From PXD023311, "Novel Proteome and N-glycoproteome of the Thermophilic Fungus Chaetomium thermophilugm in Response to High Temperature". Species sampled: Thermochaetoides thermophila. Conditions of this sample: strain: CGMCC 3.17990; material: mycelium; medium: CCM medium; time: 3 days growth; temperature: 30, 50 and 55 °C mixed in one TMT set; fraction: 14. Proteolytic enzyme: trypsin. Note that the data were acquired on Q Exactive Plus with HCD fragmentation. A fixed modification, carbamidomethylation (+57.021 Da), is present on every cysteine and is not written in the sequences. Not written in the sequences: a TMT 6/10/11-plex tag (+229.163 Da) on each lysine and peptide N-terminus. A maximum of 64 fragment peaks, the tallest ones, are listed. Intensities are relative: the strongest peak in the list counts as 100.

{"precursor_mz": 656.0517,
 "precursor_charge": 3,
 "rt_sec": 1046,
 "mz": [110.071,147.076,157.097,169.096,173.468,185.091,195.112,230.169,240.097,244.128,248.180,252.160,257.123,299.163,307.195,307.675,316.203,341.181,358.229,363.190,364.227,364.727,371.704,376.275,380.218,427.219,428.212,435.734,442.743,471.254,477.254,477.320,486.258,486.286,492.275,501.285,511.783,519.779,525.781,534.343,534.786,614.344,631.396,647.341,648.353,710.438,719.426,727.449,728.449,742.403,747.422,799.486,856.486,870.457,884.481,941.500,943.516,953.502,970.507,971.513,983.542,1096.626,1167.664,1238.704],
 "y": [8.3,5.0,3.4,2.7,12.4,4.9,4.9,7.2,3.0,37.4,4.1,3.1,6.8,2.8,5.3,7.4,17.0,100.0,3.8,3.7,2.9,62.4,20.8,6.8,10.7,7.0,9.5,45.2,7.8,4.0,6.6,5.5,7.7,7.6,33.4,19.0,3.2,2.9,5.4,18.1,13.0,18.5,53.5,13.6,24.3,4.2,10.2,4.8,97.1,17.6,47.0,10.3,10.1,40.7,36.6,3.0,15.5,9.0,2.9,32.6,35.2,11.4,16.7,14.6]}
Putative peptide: QQQQQLLAAPPGTK, almost certain
Mods: only the fixed ones
Calculated monoisotopic mass: 1965.1413 Da
Precursor mass error: -4.1 ppm
Share of listed intensity explained: 44%
Cleavages seen: 13 of 13
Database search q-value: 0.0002
Source protein: Ras-like protein (CTHT_0051640, G0SDF9)
Species: Chaetomium thermophilum
Measured neutral mass: 1965.133 Da
Order taken from the database: none
Ion assignments:
y1	376.275
y2	477.320
y3	534.343
y4	631.396
y4^2	316.203
y5	728.449
y5^2	364.727
y6	799.486
b1	358.229
b2	486.286
b3	614.344
b4	742.403
b5	870.457
b6	983.542
b7	1096.626
b8	1167.664
b9	1238.704
y4-H2O^2	307.195
y5-H2O	710.438
internal-AP	169.096
internal-PP	195.112
internal-QQ	257.123
intact tag	230.169